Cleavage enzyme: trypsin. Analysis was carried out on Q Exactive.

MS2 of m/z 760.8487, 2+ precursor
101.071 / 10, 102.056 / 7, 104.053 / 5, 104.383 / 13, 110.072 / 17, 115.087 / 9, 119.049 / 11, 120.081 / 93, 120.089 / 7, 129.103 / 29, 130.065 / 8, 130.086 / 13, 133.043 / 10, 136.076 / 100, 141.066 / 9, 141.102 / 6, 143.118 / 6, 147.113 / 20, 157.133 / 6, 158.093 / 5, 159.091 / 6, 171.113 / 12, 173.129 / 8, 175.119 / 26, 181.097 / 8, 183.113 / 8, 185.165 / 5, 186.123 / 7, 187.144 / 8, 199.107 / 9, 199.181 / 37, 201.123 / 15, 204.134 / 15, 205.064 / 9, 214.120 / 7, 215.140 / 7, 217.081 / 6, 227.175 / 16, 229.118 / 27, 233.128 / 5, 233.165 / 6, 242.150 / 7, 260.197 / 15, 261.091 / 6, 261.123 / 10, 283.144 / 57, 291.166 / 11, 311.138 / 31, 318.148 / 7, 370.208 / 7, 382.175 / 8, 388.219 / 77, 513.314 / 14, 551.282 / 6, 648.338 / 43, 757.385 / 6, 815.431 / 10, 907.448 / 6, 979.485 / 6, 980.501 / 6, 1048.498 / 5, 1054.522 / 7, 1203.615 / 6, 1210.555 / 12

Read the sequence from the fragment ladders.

Precursor m/z 760.8487 at 2+ works out to 1519.683 Da neutral mass.

The y series goes from the C-terminus, and its starting value is water plus a proton (19.018):
y1 147.113: +128.095 = K
y2 204.134: +57.021 = G
y3 291.166: +87.032 = S
y4 388.219: +97.053 = P
y5 551.282: +163.063 = Y
y6 648.338: +97.056 = P
y? 979.485: +331.147 = a stretch of undetermined residues
y? 1210.555: +231.070 = a gap that may be A + C(+57.02) (this step gives no order)
Going from the last y ion to the whole peptide (MH+): 310.14 = a gap that may be F + Y (this step gives no order)

Here is the b series, read from the N-terminus and starting from a proton (1.007):
b2 311.138: +310.131 = a gap that may be F + Y (this step gives no order)
b3 382.175: +71.037 = A

Given the precursor mass, the b ion at 382.175 and the y ion at 979.485 break bonds that are 160.04 apart: C(+57.02)

These singly charged ions give only part of the sequence: [310.131 Da]AC(cam)[331.147 Da]PYPSGK.

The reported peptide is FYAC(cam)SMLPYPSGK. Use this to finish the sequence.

Gap 310.131 -> FY (310.132)
Gap 331.147 -> SML (331.157)
Total: 1519.684 Da calculated, 1519.683 Da from the precursor.

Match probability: 0.99
Peak annotations:
147.113: y1
204.134: y2
291.166: y3
388.219: y4
551.282: y5
648.338: y6
979.485: y9
1210.555: y11
311.138: b2
382.175: b3
129.103: y1-H2O
130.086: y1-NH3
186.123: y2-H2O
370.208: y4-H2O
283.144: a2
233.128: int PY-CO
261.123: int PY
104.053: imm(M)
120.081: imm(F)
133.043: imm(C(cam))
136.076: imm(Y)